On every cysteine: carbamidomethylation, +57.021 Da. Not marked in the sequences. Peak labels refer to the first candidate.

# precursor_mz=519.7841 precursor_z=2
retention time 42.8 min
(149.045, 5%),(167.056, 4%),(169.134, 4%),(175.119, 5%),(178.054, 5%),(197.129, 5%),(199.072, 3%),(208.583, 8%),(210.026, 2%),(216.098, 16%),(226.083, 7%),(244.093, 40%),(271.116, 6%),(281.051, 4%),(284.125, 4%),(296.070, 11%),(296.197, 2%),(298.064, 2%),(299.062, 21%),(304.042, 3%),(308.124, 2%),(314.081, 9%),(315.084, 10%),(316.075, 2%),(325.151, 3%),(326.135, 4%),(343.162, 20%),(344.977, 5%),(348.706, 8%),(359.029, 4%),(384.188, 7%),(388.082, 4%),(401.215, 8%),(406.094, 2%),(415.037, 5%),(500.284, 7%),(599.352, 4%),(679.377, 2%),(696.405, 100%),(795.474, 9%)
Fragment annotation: 696.405 is y6; 244.093 is b2; 343.162 is b3; 216.098 is a2; 795.474 is y7; 348.706 is y6²⁺; 401.215 is y3; 384.188 is y3-NH3; 226.083 is b2-H2O; 500.284 is y4; 175.119 is y1; 197.129 is int. VP; 326.135 is b3-NH3; 599.352 is y5; 169.134 is int. VP-CO; 325.151 is b3-H2O; 296.197 is int. VPV; 679.377 is y6-NH3
Likeliest peptide: NEVPVVPER
Match confidence: 99%
Chemical formula: C45H75N13O15 | Calculated mass: 1037.5506 Da | Precursor error: +3.0 ppm | Backbone bonds with an ion: 6 of 8 | Species: Mus musculus | Order not shown by the fragments: N1-E2, P7-E8

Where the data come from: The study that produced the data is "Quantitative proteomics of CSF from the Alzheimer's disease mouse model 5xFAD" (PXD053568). Species sampled: Mus musculus. The study tests how amyloid pathology in the 5xFAD Alzheimer's disease mouse model changes the cerebrospinal fluid proteome, using an improved CSF collection method. CSF from 7-month-old 5xFAD mice and wild-type littermates (n = 5 each) was analysed by label-free LC-MS/MS with both data-dependent and data-independent acquisition. Digestion was done with trypsin. How were the spectra acquired? On Q Exactive HF, using HCD.